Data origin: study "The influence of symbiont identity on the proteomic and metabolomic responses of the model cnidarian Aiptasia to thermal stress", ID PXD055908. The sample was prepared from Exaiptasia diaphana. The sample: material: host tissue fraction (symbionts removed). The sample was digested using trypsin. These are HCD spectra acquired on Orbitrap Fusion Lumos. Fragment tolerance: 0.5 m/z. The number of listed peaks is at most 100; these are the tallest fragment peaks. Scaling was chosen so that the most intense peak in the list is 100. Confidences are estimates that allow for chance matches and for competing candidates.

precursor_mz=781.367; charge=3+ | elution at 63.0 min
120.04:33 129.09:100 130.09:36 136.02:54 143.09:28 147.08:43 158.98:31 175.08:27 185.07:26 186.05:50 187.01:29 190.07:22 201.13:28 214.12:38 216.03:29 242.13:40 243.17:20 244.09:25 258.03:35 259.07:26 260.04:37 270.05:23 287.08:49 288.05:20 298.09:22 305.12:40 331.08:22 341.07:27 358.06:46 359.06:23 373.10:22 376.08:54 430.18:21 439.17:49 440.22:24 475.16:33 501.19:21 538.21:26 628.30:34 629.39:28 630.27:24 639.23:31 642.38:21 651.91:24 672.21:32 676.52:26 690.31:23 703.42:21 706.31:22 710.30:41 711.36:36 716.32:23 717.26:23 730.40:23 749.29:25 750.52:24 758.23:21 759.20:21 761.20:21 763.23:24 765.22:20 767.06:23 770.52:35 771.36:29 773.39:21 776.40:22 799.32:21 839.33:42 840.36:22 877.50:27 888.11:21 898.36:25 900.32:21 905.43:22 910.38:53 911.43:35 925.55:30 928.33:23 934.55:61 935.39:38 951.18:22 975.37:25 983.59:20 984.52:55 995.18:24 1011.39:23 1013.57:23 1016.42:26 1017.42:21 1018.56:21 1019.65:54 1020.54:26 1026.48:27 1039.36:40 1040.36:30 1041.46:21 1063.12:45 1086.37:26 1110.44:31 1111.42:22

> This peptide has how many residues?
Number of residues: 21.

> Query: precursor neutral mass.
With 1.00728 as the proton mass, (m/z − 1.00728) × 3 = 2341.079 Da.

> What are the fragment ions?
{"147.08": "y1 +K", "439.17": "y3 +YE", "538.21": "y4 +V", "639.23": "y5 +T", "710.30": "y6 +A", "839.33": "y7 +E", "910.38": "y8 +A", "1039.36": "y9 +E", "1110.44": "y10 +A", "770.52": "y14(2+)", "877.50": "y16(2+) +TI", "934.55": "y17(2+) +N", "1019.65": "y19(2+) +AV", "1063.12": "y20(2+) +S", "305.12": "b2 +[Carbamidomethyl]-C[Carbamidomethyl]S", "376.08": "b3 +A", "475.16": "b4 +V", "690.31": "b6 +NT", "129.09": "y1-18", "358.06": "b3-18", "672.21": "b6-18", "190.07": "a1", "136.02": "imm(Y)", "840.36": "y7 iso1", "911.43": "y8 iso1", "1040.36": "y9 iso1", "1111.42": "y10 iso1"}

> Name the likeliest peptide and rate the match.
[Carbamidomethyl]-C[Carbamidomethyl]SAVNTIGKDEAEAEATVYEK, strong

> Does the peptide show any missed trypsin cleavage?
Yes, 1; the enzyme did not cut after K9.

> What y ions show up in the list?
y1, y3, y4, y5, y6, y7, y8, y9, y10, y14, y16, y17, y19 and y20.